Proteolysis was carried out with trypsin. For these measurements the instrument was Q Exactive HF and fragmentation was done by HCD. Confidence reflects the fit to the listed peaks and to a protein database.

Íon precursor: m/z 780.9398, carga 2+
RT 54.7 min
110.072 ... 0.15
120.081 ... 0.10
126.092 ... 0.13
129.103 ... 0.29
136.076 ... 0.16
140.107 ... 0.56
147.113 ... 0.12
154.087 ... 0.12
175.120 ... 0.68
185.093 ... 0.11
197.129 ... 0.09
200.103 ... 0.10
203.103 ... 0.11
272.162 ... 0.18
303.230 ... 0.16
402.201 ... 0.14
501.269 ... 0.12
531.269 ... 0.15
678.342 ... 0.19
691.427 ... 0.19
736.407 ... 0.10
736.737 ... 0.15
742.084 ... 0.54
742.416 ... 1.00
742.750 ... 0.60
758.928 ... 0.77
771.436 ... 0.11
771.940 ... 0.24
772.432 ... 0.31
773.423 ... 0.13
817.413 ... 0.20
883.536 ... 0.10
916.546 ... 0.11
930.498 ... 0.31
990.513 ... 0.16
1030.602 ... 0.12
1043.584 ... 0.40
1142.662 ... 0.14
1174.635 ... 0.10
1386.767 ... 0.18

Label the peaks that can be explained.
* 120.081 = imm F
* 175.120 = y1
* 185.093 = b2-18
* 203.103 = b2
* 402.201 = b4
* 501.269 = b5
* 531.269 = y4
* 678.342 = y5
* 771.940 = p-18^2
* 772.432 = p-17^2
* 817.413 = y6-17
* 883.536 = b8
* 930.498 = y7-17
* 1030.602 = b9
* 1043.584 = y8-17
* 1142.662 = y9-17
* 1386.767 = b12

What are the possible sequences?
TTAQVLIRFPMQR
Certainty: confident
Other possibilities: nothing close

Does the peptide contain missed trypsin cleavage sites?
1 missed: after R8.